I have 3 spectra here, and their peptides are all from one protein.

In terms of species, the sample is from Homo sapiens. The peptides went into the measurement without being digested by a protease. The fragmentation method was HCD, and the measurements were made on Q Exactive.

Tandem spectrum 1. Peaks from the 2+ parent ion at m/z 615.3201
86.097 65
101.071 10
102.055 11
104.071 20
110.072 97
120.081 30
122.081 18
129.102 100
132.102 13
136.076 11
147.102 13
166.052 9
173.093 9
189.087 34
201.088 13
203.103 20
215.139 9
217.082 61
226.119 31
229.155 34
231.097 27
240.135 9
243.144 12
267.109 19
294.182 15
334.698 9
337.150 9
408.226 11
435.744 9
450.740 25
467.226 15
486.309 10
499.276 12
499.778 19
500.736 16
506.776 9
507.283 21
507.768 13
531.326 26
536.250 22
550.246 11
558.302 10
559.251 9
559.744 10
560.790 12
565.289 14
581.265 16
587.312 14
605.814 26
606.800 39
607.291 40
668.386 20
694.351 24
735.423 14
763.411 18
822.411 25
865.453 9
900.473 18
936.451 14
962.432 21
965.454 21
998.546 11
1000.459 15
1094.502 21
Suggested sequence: SEIHNLQNKF - near certain
Interpreted peaks:
ion	m/z
imm(L/I)	86.097
imm(Q)	101.071
imm(E)	102.055
imm(H)	110.072
imm(F)	120.081
a2	189.087
b2	217.082
y2	294.182
y3	408.226
y7++	450.740
b4	467.226
y8++	507.283
b5	581.265
p-NH3++	606.800
b6	694.351
y6	763.411
b7	822.411
y7	900.473
b8	936.451

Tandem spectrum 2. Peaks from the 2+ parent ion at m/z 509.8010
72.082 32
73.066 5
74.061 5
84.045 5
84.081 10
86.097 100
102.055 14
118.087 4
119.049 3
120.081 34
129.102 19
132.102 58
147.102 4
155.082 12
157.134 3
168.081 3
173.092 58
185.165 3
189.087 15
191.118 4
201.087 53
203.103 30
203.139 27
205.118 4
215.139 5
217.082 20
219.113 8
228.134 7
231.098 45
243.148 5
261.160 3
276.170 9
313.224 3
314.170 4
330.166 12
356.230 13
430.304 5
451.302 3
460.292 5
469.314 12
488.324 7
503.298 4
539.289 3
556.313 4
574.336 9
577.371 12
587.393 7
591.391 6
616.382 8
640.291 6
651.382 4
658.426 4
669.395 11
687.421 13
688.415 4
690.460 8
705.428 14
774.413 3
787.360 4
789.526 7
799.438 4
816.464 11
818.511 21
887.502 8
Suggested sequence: AELNKIFAL - near certain
Interpreted peaks:
ion	m/z
imm(E-H2O)	84.045
imm(K-NH3)	84.081
imm(L/I)	86.097
imm(E)	102.055
imm(F)	120.081
y1	132.102
a2	173.092
internal FA-CO	191.118
b2	201.087
y2	203.139
internal FA	219.113
internal LN	228.134
internal IF	261.160
b3	314.170
internal LNK	356.230
internal KIFA	460.292
internal LNKI	469.314
internal NKIF	503.298
b5-NH3	539.289
b5	556.313
y5	591.391
b6-H2O	651.382
b6	669.395
y6-NH3	688.415
y6	705.428
b7-NH3	799.438
b7	816.464
y7	818.511
b8	887.502
Further peaks fit a co-eluting peptide: TEVIFKVAL, 2+, precursor 510.31. Ions: b2 231.098, b3 330.166, y4 430.304, y5 577.371, y6 690.460, y7 789.526

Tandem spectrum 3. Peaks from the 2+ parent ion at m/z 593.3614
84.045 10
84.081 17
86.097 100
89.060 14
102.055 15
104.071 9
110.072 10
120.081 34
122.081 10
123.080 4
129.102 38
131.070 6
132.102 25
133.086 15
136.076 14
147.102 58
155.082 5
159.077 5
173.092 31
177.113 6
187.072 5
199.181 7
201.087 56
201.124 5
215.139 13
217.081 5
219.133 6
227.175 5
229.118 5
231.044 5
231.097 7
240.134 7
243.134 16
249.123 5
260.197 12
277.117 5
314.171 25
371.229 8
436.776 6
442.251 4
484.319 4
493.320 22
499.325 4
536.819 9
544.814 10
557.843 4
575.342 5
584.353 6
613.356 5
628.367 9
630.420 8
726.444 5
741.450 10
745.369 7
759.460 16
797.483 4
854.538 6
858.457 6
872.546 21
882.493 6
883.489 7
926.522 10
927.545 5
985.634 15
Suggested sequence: AELLEKLEKL - near certain
Interpreted peaks:
ion	m/z
imm(E-H2O)	84.045
imm(K-NH3)	84.081
imm(L/I)	86.097
imm(E)	102.055
y1	132.102
a2	173.092
internal LL-CO	199.181
b2	201.087
internal EL-CO	215.139
internal LL	227.175
internal EL	243.134
y2	260.197
b3	314.171
y3-H2O	371.229
y7++	436.776
y4-H2O	484.319
y8++	493.320
internal KLEK	499.325
y9++	557.843
p-H2O++	584.353
y5	630.420
y6-H2O	741.450
y6	759.460
b7	797.483
y7-H2O	854.538
y7	872.546
b8	926.522
y8	985.634

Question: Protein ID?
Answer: CDK5 regulatory subunit-associated protein 2 (CDK5RAP2, Q96SN8).